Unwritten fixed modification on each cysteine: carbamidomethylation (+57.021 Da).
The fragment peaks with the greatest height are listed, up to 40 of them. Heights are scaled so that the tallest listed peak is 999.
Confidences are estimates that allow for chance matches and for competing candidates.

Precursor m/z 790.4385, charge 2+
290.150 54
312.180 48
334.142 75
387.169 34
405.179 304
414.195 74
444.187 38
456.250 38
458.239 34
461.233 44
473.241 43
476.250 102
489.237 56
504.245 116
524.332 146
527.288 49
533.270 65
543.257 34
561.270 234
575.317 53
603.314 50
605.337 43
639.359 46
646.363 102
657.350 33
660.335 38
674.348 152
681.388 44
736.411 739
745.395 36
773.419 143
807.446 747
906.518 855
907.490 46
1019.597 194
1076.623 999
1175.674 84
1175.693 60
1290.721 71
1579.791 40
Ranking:
1) AFADVGIVAPDVLHR	high, 99%
Modifications: none
Theoretical neutral mass: 1578.8518 Da
Share of listed intensity explained: 85%
Bonds covered: 11 of 14
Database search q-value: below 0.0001
Precursor neutral mass: 1578.862 Da
Labelled peaks:
y(2)	312.18
y(4)	524.33
y(5)	639.36
y(6)	736.41
y(7)	807.45
y(8)	906.52
y(9)	1019.60
y(10)	1076.62
y(11)	1175.69
y(12)	1290.72
y(13)++	681.39
b(3)	290.15
b(4)	405.18
b(5)	504.25
b(6)	561.27
b(7)	674.35
b(8)	773.42
b(4)-H2O	387.17
b(6)-H2O	543.26
a(5)	476.25
a(6)	533.27
int. FAD	334.14

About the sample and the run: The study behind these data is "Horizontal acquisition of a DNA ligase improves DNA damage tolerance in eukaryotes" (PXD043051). Taxon: Adineta vaga. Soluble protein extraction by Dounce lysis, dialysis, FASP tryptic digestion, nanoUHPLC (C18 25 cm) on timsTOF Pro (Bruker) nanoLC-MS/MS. Recorded for this sample: material: whole animal soluble protein extract. Proteins were proteolysed with trypsin. For these measurements the instrument was timsTOF Pro.